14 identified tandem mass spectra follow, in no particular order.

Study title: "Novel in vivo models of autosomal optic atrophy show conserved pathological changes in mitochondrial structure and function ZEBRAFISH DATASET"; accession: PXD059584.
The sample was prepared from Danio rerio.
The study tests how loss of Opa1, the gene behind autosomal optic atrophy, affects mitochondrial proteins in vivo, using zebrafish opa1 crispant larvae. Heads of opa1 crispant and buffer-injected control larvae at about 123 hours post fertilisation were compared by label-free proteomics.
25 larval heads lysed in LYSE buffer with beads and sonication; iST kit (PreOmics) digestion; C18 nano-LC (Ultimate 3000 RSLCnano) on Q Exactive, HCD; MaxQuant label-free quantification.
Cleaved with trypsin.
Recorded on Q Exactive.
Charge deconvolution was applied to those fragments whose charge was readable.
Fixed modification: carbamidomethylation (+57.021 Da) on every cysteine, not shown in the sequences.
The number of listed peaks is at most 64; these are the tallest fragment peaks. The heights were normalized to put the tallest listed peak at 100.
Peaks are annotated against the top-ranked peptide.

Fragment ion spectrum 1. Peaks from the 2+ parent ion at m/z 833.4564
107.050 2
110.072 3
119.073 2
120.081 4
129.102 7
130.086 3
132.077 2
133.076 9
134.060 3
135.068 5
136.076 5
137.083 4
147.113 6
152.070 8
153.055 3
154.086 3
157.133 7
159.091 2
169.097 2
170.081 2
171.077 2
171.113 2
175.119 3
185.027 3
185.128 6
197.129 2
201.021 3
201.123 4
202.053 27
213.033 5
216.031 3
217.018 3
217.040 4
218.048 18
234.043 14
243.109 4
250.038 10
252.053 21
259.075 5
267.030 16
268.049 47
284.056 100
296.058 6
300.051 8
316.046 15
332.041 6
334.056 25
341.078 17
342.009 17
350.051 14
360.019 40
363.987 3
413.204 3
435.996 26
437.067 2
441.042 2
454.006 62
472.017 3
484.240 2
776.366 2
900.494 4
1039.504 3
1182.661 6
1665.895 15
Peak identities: y1 147.113, y8 900.494, y11 1182.661, b4 413.204, b5 484.240, y1-H2O 129.102, y1-NH3 130.086, a2 171.113, parent 1665.895
What it could be: {"TPVDAPGKPEVLDVTK": "90%"}
PTMs: none; Elemental formula: C74H124N18O25; Calculated monoisotopic mass: 1664.8985 Da; Precursor error: -0.2 ppm; Intensity explained: 7%; Bonds covered: 4 of 15; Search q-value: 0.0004; Order taken from the database: T1-D4, P6-K8, P9-T15

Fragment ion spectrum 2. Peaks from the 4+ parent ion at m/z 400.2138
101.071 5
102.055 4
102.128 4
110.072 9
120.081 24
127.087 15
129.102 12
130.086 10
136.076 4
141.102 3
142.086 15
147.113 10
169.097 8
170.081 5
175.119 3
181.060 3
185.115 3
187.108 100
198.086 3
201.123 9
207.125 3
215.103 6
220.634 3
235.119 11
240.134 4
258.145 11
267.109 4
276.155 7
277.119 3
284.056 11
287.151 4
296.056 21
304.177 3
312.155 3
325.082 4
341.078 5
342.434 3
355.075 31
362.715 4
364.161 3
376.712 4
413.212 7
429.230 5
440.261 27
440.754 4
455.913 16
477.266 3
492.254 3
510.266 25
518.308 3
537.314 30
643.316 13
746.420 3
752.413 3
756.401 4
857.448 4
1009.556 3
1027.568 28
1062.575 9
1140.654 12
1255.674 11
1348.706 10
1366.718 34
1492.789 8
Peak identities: y1 147.113, y2 276.155, y3 413.212, y4 510.266, y7^2 440.754, y8 1027.568, y9 1140.654, y10 1255.674, b2 215.103, y1-H2O 129.102, y1-NH3 130.086, y2-H2O 258.145, y4-H2O 492.254, y8-H2O 1009.556, y11-NH3 1366.718, a2 187.108, internal PH-CO 207.125, internal PH 235.119, internal HE 267.109, internal FR 304.177, internal PHE 364.161, internal FRLT 518.308, imm Q 101.071, imm E 102.055, imm H 110.072, imm F 120.081
What it could be: {"DVQDIFRLTPHEK": "99%"}
PTMs: none; Elemental formula: C71H112N20O22; Calculated monoisotopic mass: 1596.8260 Da; Precursor error: +0.1 ppm; Intensity explained: 53%; Bonds covered: 9 of 12; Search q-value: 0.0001; Order taken from the database: D1-V2, R7-T9

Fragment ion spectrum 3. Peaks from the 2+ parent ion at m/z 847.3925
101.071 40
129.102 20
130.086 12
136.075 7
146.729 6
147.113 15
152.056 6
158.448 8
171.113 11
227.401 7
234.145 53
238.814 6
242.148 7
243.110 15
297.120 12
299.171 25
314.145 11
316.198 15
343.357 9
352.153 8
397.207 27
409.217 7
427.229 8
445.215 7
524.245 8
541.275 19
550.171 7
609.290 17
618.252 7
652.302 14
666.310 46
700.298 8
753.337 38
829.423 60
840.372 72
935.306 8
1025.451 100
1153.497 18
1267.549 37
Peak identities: y1 147.113, y2 234.145, y3 397.207, y5 609.290, y6 666.310, y7 753.337, y8 840.372, y10 1025.451, y11 1153.497, y12 1267.549, b2 171.113, b3 299.171, b4 427.229, b5 541.275, y1-H2O 129.102, y1-NH3 130.086, b4-H2O 409.217, b5-NH3 524.245, b6-NH3 652.302, internal QN 243.110, internal GQQ 314.145, imm Q 101.071, imm Y 136.075
What it could be: {"LGQQNQGQSSGPDYSK": "99%"}
PTMs: none; Elemental formula: C69H108N22O28; Calculated monoisotopic mass: 1692.7703 Da; Precursor error: +0.1 ppm; Intensity explained: 77%; Bonds covered: 12 of 15; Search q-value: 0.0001; Order taken from the database: L1-G2, G7-Q8, P12-D13

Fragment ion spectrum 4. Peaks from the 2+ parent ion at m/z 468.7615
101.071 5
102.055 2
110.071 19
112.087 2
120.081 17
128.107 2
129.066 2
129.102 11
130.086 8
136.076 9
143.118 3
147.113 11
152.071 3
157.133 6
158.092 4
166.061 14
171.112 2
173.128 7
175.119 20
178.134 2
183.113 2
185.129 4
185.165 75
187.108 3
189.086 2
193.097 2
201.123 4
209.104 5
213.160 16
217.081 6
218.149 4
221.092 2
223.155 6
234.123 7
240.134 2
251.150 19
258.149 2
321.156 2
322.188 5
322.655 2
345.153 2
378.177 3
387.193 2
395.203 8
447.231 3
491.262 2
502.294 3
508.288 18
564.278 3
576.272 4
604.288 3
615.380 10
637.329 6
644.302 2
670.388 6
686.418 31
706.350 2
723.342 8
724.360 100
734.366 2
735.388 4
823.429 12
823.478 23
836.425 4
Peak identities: y1 175.119, y3 395.203, y4 508.288, y5 637.329, y6 724.360, y7 823.429, b2 213.160, y1-NH3 158.092, y2-NH3 321.156, y3-NH3 378.177, y4-NH3 491.262, y6-H2O 706.350, a2 185.165, internal IG-CO 143.118, internal IG 171.112, internal VS 187.108, internal SE-CO 189.086, internal GY-CO 193.097, internal SE 217.081, internal GY 221.092, imm E 102.055, imm R-NH3 112.087, imm Y 136.076
What it could be: {"LVSEIGYR": "99%"}
PTMs: none; Elemental formula: C42H69N11O13; Calculated monoisotopic mass: 935.5076 Da; Precursor error: +0.9 ppm; Intensity explained: 52%; Bonds covered: 6 of 7; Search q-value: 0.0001; Order taken from the database: G6-Y7

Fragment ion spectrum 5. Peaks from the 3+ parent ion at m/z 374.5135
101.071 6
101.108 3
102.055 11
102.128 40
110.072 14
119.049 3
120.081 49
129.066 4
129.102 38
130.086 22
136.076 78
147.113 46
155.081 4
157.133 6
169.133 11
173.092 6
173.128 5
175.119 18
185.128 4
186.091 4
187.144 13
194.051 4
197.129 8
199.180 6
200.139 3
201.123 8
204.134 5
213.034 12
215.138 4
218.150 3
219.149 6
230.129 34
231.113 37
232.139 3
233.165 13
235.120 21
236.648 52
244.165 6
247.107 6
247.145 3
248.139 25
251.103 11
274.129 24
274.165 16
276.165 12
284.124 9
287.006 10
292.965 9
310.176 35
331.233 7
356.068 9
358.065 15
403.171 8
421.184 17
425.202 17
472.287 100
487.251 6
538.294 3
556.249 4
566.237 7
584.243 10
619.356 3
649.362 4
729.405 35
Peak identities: y1 147.113, y2 310.176, y3 425.202, b2 235.120, b4 421.184, b5 584.243, y1-H2O 129.102, y1-NH3 130.086, b3-H2O 274.129, b4-H2O 403.171, b5-H2O 566.237, a5 556.249, internal PGE 284.124, imm K 101.108, imm E 102.055, imm H 110.072, imm Y 136.076
What it could be: {"HPGEYIDYK": "99%"}
PTMs: none; Elemental formula: C52H72N12O16; Calculated monoisotopic mass: 1120.5189 Da; Precursor error: -0.2 ppm; Intensity explained: 36%; Bonds covered: 6 of 8; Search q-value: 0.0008; Order taken from the database: H1-P2, G3-E4

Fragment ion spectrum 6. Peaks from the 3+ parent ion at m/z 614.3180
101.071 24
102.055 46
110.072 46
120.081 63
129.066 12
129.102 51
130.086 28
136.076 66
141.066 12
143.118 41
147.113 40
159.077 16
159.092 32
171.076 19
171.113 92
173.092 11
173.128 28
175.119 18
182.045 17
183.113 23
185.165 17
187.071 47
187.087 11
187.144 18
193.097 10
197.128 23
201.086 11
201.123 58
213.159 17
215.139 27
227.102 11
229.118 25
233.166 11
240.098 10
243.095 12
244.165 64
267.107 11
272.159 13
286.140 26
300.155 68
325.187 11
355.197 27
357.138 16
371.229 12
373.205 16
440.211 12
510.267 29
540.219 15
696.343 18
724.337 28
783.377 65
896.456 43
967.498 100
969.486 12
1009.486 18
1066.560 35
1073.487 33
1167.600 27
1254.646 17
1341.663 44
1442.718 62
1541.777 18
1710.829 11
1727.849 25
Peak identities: y1 147.113, y2 244.165, y3 373.205, y4 510.267, y5 696.343, y6 783.377, y7 896.456, y8 967.498, y9 1066.560, y10 1167.600, y11 1254.646, y12 1341.663, y13 1442.718, y14 1541.777, y16 1727.849, b2 171.113, b3 300.155, y1-H2O 129.102, y1-NH3 130.086, y3-H2O 355.197, y7-NH3^2 440.211, y16-NH3 1710.829, a2 143.118, a3 272.159, internal GE-CO 159.077, internal VT-CO 173.128, internal VT-H2O 183.113, internal GE 187.071, internal VT 201.123, internal EP 227.102, internal EV 229.118, internal HE 267.107, internal GEV 286.140, internal VALS 371.229, internal SWHE 540.219, imm E 102.055, imm H 110.072, imm W 159.092
What it could be: {"IGEVTSSTVALSWHEPK": "99%"}
PTMs: none; Elemental formula: C82H129N21O27; Calculated monoisotopic mass: 1839.9367 Da; Precursor error: -2.4 ppm; Intensity explained: 72%; Bonds covered: 16 of 16; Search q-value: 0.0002; Order taken from the database: none

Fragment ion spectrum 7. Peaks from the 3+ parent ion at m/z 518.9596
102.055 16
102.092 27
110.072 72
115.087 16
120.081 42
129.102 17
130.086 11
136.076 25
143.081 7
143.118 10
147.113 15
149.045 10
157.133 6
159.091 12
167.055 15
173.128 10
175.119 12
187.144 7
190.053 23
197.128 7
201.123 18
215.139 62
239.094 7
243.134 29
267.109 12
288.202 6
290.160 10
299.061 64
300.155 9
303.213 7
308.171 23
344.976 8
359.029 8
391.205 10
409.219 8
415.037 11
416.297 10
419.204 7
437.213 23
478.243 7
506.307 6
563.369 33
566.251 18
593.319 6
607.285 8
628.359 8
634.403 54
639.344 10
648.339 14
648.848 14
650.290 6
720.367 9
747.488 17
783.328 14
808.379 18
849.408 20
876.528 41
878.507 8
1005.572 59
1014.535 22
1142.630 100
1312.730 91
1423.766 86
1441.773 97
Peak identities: y1 147.113, y2 303.213, y3 416.297, y4 563.369, y5 634.403, y6 747.488, y7 876.528, y8 1005.572, y9 1142.630, y10^2 628.359, y11 1312.730, y12 1441.773, b2 243.134, b3 300.155, b7 808.379, y1-H2O 129.102, y1-NH3 130.086, y12-H2O 1423.766, a2 215.139, internal HE 267.109, internal GLH 308.171, internal EGLH 437.213, imm E 102.055, imm H 110.072, imm F 120.081
What it could be: {"IEGLHEEIAFLRK": "99%"}
PTMs: none; Elemental formula: C71H115N19O20; Calculated monoisotopic mass: 1553.8566 Da; Precursor error: +0.3 ppm; Intensity explained: 65%; Bonds covered: 12 of 12; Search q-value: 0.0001; Order taken from the database: none

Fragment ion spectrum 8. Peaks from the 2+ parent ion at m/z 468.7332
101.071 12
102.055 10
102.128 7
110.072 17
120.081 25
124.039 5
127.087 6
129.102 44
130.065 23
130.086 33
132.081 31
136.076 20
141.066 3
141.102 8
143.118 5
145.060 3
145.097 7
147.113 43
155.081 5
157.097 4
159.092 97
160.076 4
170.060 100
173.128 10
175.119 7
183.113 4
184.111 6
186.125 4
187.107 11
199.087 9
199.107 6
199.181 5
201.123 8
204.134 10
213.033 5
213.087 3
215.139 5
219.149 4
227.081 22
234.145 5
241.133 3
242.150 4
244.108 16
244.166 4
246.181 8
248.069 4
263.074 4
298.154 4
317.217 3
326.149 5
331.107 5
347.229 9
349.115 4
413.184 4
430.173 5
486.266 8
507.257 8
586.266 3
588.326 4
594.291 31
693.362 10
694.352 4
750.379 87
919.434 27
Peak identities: y1 147.113, y2 246.181, y3 347.229, y4 507.257, y5 594.291, y6 693.362, y7 750.379, b2 244.108, y1-H2O 129.102, y1-NH3 130.086, internal SCT-H2O 331.107, internal SCT 349.115, imm W 159.092
What it could be: {"WGVSCTVK": "99%"}
PTMs: only the fixed ones; Elemental formula: C41H65N11O12S; Calculated monoisotopic mass: 935.4535 Da; Precursor error: -1.8 ppm; Intensity explained: 44%; Bonds covered: 7 of 7; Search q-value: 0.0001; Order taken from the database: none

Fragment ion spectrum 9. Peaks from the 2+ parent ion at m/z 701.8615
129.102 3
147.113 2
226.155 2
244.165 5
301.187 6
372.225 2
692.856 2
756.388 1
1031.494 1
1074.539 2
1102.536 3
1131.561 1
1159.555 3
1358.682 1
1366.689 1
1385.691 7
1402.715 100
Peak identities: y1 147.113, y2 244.165, y3 301.187, y4 372.225, b6 756.388, b9 1031.494, b10 1102.536, b11 1159.555, y1-H2O 129.102, y2-H2O 226.155, a10 1074.539, a11 1131.561, parent-H2O^2 692.856, parent 1402.715
What it could be: {"RVELEESSTAGPK": "90%"}
PTMs: none; Elemental formula: C58H99N17O23; Calculated monoisotopic mass: 1401.7100 Da; Precursor error: -1.1 ppm; Intensity explained: 93%; Bonds covered: 5 of 12; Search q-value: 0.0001; Order taken from the database: R1-E6, S7-T9

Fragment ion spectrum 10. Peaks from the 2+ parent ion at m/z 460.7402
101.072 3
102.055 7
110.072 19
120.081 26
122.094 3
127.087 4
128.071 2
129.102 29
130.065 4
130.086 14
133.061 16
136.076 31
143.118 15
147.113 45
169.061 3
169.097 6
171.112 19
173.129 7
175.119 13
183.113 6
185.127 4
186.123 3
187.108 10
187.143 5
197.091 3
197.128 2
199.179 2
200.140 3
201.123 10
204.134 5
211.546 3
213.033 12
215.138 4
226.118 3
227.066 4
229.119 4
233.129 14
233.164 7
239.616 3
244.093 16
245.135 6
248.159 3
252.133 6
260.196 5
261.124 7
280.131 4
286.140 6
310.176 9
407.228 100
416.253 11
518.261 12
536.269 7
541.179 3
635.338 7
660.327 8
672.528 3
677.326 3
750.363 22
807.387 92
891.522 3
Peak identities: y1 147.113, y2 310.176, y3 407.228, y4 536.269, y5 635.338, y6 750.363, y7 807.387, b2 171.112, b3 286.140, y1-H2O 129.102, y1-NH3 130.086, y4-H2O 518.261, a2 143.118, internal VE-CO 201.123, internal VE 229.119, internal PY-CO 233.129, internal PY 261.124, imm E 102.055, imm Y 136.076
What it could be: {"LGDVEPYK": "99%"}
PTMs: none; Elemental formula: C42H65N9O14; Calculated monoisotopic mass: 919.4651 Da; Precursor error: +0.8 ppm; Intensity explained: 64%; Bonds covered: 7 of 7; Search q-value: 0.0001; Order taken from the database: none

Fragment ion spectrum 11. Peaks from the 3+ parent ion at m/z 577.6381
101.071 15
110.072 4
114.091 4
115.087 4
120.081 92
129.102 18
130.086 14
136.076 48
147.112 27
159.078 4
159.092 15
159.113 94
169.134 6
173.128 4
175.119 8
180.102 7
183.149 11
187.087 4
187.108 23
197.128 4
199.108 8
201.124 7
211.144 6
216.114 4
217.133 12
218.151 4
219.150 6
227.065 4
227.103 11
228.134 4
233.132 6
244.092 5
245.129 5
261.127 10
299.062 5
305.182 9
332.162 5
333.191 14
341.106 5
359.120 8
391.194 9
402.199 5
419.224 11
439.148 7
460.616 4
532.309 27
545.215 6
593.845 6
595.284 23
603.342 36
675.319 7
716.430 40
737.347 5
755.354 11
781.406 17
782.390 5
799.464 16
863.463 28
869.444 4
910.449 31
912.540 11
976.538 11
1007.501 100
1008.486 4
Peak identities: y1 147.112, y2 218.151, y3 305.182, y4 419.224, y5 532.309, y6 603.342, y7 716.430, y8 863.463, y9 976.538, y11^2 593.845, b2 187.108, b5 545.215, b7 755.354, y1-H2O 129.102, y1-NH3 130.086, y2-NH3 201.124, y4-NH3 402.199, y8-CH4SO 799.464, b7-H2O 737.347, a2 159.113, internal M[Oxidation]LA 332.162, internal QDD 359.120, imm Q 101.071
What it could be: {"SVQDDPLLM[Oxidation]LALNSAK": "99%"}
PTMs: oxidation on M9; Elemental formula: C74H127N19O26S; Calculated monoisotopic mass: 1729.8920 Da; Precursor error: +0.3 ppm; Intensity explained: 44%; Bonds covered: 11 of 15; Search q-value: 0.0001; Order taken from the database: S1-V2, Q3-D5, P6-L7

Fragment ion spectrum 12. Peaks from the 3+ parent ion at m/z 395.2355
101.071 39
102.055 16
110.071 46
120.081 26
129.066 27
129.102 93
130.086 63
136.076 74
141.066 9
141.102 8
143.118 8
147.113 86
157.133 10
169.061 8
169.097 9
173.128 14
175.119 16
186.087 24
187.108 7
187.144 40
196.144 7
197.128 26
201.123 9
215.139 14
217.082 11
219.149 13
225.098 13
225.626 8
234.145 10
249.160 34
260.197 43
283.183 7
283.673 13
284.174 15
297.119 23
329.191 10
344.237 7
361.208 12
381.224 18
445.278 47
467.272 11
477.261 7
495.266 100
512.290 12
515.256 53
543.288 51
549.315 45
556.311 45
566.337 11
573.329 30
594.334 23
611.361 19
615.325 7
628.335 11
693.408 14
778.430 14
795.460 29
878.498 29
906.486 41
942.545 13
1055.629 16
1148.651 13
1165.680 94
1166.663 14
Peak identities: y1 147.113, y2 260.197, y4 445.278, y5 573.329, y8 942.545, y9 1055.629, b4 512.290, b5 611.361, y1-H2O 129.102, y1-NH3 130.086, y5-NH3 556.311, b3-NH3 381.224, b4-NH3 495.266, b5-NH3 594.334, b6-H2O^2 361.208, b7-H2O 778.430, b8-H2O 906.486, a1 101.071
What it could be: {"QLRNVQGQLK": "99%"}
PTMs: none; Elemental formula: C50H90N18O15; Calculated monoisotopic mass: 1182.6833 Da; Precursor error: +1.2 ppm; Intensity explained: 43%; Bonds covered: 7 of 9; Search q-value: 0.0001; Order taken from the database: R3-N4, G7-Q8

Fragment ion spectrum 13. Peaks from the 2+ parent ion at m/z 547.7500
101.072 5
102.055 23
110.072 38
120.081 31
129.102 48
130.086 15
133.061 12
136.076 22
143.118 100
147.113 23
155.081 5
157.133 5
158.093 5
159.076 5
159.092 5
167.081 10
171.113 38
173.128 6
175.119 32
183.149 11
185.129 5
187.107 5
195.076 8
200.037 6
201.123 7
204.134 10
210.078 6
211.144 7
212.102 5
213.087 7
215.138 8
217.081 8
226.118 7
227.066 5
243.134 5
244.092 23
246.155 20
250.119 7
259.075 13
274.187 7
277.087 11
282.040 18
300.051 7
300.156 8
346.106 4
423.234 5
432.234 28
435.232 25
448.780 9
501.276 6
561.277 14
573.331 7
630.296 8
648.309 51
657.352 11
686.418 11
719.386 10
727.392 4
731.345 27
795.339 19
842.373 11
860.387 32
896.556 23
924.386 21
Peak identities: y1 175.119, y2 246.155, y3 432.234, y4 561.277, y5 648.309, y6 795.339, y7 924.386, b2 171.113, b3 300.156, y1-NH3 158.093, y5-H2O 630.296, y6-CH4SO 731.345, y7-CH4SO 860.387, a2 143.118, imm E 102.055, imm W 159.092
What it could be: {"GLEM[Oxidation]SEWAR": "99%"}
PTMs: oxidation on M4; Elemental formula: C46H71N13O16S; Calculated monoisotopic mass: 1093.4862 Da; Precursor error: -0.7 ppm; Intensity explained: 44%; Bonds covered: 7 of 8; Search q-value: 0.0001; Order taken from the database: G1-L2

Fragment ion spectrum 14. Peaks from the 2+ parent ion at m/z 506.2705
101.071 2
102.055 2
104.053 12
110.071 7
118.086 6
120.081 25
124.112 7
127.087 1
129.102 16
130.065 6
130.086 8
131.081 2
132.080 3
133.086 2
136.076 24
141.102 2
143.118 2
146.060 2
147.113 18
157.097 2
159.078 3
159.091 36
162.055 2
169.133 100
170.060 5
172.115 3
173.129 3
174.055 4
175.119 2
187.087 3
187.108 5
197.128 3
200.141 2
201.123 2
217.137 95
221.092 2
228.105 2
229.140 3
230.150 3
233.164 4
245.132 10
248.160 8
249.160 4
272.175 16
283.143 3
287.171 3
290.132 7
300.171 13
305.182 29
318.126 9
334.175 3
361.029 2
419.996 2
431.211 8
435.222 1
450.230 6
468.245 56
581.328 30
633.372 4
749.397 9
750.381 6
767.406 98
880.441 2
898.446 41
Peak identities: y1 147.113, y2 248.160, y3 305.182, y4 468.245, y5 581.328, y6 767.406, y7 898.446, b2 245.132, b3 431.211, y1-H2O 129.102, y1-NH3 130.086, y2-H2O 230.150, y3-H2O 287.171, y4-H2O 450.230, y6-H2O 749.397, y6-NH3 750.381, y7-H2O 880.441, a2 217.137, internal GT-CO 131.081, internal GT 159.078, internal YG 221.092, internal WL-CO 272.175, internal MW-CO 290.132, internal WL 300.171, internal MW 318.126, internal LYG 334.175, internal LYGT 435.222, imm M 104.053, imm Y 136.076, imm W 159.091
What it could be: {"IMWLYGTK": "99%"}
PTMs: none; Elemental formula: C49H74N10O11S; Calculated monoisotopic mass: 1010.5259 Da; Precursor error: +0.5 ppm; Intensity explained: 72%; Bonds covered: 7 of 7; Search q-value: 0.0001; Order taken from the database: none